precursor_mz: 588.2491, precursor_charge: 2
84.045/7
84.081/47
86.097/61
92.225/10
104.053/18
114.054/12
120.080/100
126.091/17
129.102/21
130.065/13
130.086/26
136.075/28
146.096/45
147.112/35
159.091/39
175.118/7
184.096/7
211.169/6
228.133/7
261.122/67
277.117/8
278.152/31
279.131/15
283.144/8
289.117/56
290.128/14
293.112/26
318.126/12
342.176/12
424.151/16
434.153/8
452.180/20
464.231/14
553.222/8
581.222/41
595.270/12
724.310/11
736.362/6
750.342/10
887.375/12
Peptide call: (+26)-FDYEMWMK
Match confidence: strong
Mods: an acetaldehyde adduct on the N-terminus
Calculated mass: 1174.4827 Da
Explained intensity: 76%
Neutral mass: 1174.484 Da
Residues the ladder does not order: F1-D2
Interpreted peaks: 84.045 -> immonium E-H2O, 84.081 -> immonium K-NH3, 104.053 -> immonium M, 120.080 -> immonium F, 129.102 -> y1-H2O, 130.086 -> y1-NH3, 136.075 -> immonium Y, 146.096 -> a1, 147.112 -> y1, 159.091 -> immonium W, 261.122 -> a2, 278.152 -> y2, 289.117 -> b2, 290.128 -> int MW-CO, 293.112 -> int YE, 318.126 -> int MW, 424.151 -> int YEM, 452.180 -> b3, 464.231 -> y3, 581.222 -> b4, 595.270 -> y4, 724.310 -> y5, 887.375 -> y6

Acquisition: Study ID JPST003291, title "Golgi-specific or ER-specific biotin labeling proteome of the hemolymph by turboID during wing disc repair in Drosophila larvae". The sample under study is from Drosophila melanogaster. Sample details: material: larval hemolymph; genotype: fat body Mgat2-V5-TurboID (Golgi-targeted); treatment: wing disc ablation. The digest was prepared with trypsin. Setup: Q Exactive, HCD.